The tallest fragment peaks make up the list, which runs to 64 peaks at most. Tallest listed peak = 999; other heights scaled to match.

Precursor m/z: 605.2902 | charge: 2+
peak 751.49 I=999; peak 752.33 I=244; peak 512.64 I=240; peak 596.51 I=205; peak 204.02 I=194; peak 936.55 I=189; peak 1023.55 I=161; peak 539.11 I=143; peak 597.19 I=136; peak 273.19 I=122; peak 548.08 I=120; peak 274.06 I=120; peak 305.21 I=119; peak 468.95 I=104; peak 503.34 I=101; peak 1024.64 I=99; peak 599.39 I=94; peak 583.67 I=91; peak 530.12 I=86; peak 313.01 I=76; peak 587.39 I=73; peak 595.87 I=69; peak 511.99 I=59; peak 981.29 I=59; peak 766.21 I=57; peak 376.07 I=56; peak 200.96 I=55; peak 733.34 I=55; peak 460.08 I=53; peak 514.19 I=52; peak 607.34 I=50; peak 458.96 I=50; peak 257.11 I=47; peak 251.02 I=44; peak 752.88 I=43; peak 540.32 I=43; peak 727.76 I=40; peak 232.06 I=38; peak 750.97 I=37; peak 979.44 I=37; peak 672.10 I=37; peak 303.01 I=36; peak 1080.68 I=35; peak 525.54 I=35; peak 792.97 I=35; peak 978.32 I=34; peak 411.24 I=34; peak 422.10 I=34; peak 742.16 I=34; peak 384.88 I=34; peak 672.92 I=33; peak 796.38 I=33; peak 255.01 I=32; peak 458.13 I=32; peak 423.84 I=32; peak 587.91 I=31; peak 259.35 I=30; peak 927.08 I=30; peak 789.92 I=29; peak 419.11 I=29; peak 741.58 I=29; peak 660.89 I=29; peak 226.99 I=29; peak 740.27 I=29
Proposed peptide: DASGKPDSFTGK
Confidence: 99%
Close rivals: none
Error: -1.2 ppm; Cleavages seen: 6 of 11; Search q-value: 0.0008; Source protein: Oxygen-evolving enhancer protein 1-1, chloroplastic (PSBO1, P23321); Organism: Arabidopsis thaliana; Observed mass: 1208.566 Da
Peak assignments: 751.49 y_7, 752.33 y_7 M+1, 512.64 y_10^2, 596.51 precursor-H2O^2, 204.02 y_2, 936.55 y_9, 1023.55 y_10, 597.19 precursor-NH3^2, 548.08 y_11^2, 305.21 y_3, 468.95 y_9^2, 503.34 y_10-H2O^2, 1024.64 y_10 M+1, 313.01 b_4-H2O, 733.34 y_7-H2O, 740.27 b_8-H2O

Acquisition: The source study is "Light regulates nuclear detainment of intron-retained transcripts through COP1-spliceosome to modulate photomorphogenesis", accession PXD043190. Organism of origin: Arabidopsis thaliana. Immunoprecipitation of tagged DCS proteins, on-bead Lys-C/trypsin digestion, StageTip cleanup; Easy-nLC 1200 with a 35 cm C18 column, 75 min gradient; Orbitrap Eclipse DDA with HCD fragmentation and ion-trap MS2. Experimental condition: genotype: DCS5 overexpression (YFP tag); treatment: immunoprecipitation bait DCS5 (YFP tag). enzyme=trypsin. Frag. method: HCD. Fragments were measured at unit resolution, so match them within 0.5 m/z.